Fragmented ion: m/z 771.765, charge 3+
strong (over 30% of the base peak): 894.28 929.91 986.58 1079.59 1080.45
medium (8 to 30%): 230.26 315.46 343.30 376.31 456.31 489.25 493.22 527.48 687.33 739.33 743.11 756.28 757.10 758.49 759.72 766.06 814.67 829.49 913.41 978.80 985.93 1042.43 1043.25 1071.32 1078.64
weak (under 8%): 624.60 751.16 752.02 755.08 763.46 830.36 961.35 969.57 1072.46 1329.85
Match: (tmt)-LLAC(cam)APWSAERPNELK(tmt)
Estimated probability: 99%
Next best: -
Modifications: a TMT 6/10/11-plex tag on the N-terminus, carbamidomethylation on C4 and a TMT 6/10/11-plex tag on K16; Elemental formula: C98[13C]8H171N25[15N]2O28S; Share of listed intensity explained: 44%; Bond coverage: 9 of 15; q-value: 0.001; From protein: Uncharacterized protein (PAPYR_7483, A0ABQ8UD57); Observed mass: 2312.273 Da; Specificity: one end was not made by the enzyme; Order not shown by the fragments: P6-E10, P12-E14
Interpreted peaks: 315.46 -> a1, 343.30 -> b1, 376.31 -> y1, 456.31 -> b2, 489.25 -> y2, 493.22 -> y6^2+, 527.48 -> b3, 687.33 -> b4, 743.11 -> b11^2+, 758.49 -> b5, 766.06 -> prec-H2O^3+, 829.49 -> y5, 830.36 -> y5 isotope, 894.28 -> y13^2+, 913.41 -> b14^2+, 929.91 -> y14^2+, 969.57 -> b15^2+, 985.93 -> y15^2+ or y6

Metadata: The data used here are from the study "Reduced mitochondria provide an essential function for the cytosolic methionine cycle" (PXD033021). Sample origin: Paratrimastix pyriformis. The sample: material: cells; tmt channels: differential centrifugation subcellular fractions (LOPIT). Peptides were produced with trypsin as the protease. Which instrument and fragmentation? Orbitrap Fusion and CID. Fragment masses are of low resolution, good to about 0.5 m/z.